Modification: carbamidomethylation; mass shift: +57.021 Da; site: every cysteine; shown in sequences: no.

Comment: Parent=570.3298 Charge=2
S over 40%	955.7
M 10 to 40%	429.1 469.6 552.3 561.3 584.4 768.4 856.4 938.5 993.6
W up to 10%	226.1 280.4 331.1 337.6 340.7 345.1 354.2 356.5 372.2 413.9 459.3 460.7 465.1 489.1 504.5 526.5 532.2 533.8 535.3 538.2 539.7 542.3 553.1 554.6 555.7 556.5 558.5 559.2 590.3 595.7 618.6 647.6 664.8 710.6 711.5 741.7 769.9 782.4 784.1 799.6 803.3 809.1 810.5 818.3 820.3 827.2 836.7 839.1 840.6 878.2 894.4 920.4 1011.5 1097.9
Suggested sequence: AIVGSRPSPQK [99%]
Mods: none
Error: -0.7 ppm
Intensity explained: 64%
Backbone bonds with an ion: 7 of 10
Protein's organism: Nephila pilipes
Neutral mass: 1138.645 Da
Explained peaks: y3-H2O = 354.2 | y3 = 372.2 | y8^2+ = 429.1 | y4 = 459.3 | y9-H2O^2+ = 469.6 | y5 = 556.5 | parent-H2O^2+ = 561.3 | b6 = 584.4 | b8 = 768.4 | y7 = 799.6 | y8 = 856.4 | y9-NH3 = 938.5 | y9 = 955.7 | b10 = 993.6

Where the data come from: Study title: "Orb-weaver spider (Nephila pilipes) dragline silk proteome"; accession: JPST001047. The material is from Nephila pilipes. Conditions of this sample: material: dragline silk. Peptides were produced with trypsin as the protease. Acquired on LTQ Orbitrap. Expect fragment mass errors of up to 0.5 m/z.